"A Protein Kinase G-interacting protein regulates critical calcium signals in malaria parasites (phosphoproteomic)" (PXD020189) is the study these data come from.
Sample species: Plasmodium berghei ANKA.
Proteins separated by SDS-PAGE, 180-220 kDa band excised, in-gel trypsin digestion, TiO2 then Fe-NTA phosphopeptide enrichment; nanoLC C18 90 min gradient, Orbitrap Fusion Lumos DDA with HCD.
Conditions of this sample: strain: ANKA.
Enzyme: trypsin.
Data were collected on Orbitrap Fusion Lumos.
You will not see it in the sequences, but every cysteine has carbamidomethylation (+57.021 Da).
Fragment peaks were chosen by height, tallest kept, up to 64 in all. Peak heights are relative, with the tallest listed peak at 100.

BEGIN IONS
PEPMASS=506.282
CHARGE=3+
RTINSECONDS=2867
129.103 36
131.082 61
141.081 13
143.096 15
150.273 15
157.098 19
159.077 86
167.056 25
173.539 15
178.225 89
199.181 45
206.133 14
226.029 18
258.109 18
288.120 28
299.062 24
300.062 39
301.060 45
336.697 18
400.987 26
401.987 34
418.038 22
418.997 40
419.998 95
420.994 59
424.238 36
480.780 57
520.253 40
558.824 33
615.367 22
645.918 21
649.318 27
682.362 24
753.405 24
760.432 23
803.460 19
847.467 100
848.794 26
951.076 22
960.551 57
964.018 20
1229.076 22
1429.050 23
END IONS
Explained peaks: 131.082 -> a_2 | 159.077 -> b_2 | 288.120 -> b_3 | 424.238 -> y_7²⁺ | 480.780 -> y_8²⁺ | 558.824 -> y_10²⁺ | 615.367 -> y_11²⁺ | 760.432 -> y_6 | 847.467 -> y_7 | 960.551 -> y_8
Best hit: SAELGVLSSQELKR
Estimated probability: 0.90
Mods: none; Elemental formula: C64H113N19O23; Monoisotopic mass: 1515.8257 Da; Intensity explained: 34%; Bond coverage: 6 of 13; Protein: DNA-directed RNA polymerase subunit (PBANKA_1109000, A0A509ALV5); Species: Plasmodium berghei